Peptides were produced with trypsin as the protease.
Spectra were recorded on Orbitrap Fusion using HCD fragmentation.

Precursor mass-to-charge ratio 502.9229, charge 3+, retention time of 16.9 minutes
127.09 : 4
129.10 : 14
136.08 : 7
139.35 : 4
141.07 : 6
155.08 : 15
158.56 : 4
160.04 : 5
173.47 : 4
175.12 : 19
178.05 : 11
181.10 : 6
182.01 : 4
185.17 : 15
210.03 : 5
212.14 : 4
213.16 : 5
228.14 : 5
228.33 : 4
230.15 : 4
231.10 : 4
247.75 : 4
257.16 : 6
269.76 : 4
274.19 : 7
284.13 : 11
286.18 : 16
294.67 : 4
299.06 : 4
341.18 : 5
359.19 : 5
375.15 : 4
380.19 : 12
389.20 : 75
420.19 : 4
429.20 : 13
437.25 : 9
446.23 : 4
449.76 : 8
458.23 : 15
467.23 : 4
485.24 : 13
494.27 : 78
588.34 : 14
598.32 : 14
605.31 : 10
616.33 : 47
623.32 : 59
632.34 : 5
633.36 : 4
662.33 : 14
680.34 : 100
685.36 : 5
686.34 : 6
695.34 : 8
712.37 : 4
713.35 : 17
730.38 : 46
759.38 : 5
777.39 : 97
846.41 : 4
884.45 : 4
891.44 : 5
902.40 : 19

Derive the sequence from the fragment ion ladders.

Precursor neutral mass is 1505.747 Da (m/z 502.9229, charge state 3+).

The y ladder begins at 19.018 (water plus a proton) and is read from the C-terminus:
y1 175.12: +156.10 = R
y2 274.19: +99.07 = V
y3 437.25: +163.06 = Y
y4 494.27: +57.02 = G
y5 623.32: +129.05 = E
y6 680.34: +57.02 = G
y7 777.39: +97.05 = P
y8 891.44: +114.05 = N
Remainder from the last y ion to MH+: 615.31 = a gap, left open

b series, read from the N-terminus, starting from a proton (1.007):
b2 230.15: +229.14 = maybe K + T; order not shown
b3 359.19: +129.04 = E
b4 446.23: +87.04 = S
b6 616.33: +170.10 = maybe A + V, or G + L/I; order not shown
b7 730.38: +114.05 = N
b9 884.45: +154.07 = maybe G + P; order not shown

What the steps support is <gap 229.14>ES<gap 170.10>NPGEGYVR; they leave the rest open.

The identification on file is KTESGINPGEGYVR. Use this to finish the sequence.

The gap of 229.14 is KT, calculated 229.143.
The gap of 170.10 is GI, calculated 170.106.
Its calculated mass is 1505.747 Da, and the precursor gives 1505.747.

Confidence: 0.99
Interpreted peaks:
127.09 int(PG-CO)
136.08 imm. Y
155.08 int(PG)
175.12 y1
212.14 b2-H2O
228.14 int(IN)
230.15 b2
231.10 int(TE)
257.16 y2-NH3
274.19 y2
284.13 int(PGE)
341.18 b3-H2O
359.19 b3
375.15 int(TESG)
380.19 y7-H2O++
389.20 y7++
437.25 y3
446.23 b4
485.24 b5-H2O
494.27 y4
588.34 a6
598.32 b6-H2O
605.31 y5-H2O
616.33 b6
623.32 y5
662.33 y6-H2O
680.34 y6
712.37 b7-H2O
713.35 b7-NH3
730.38 b7
759.38 y7-H2O
777.39 y7
884.45 b9
891.44 y8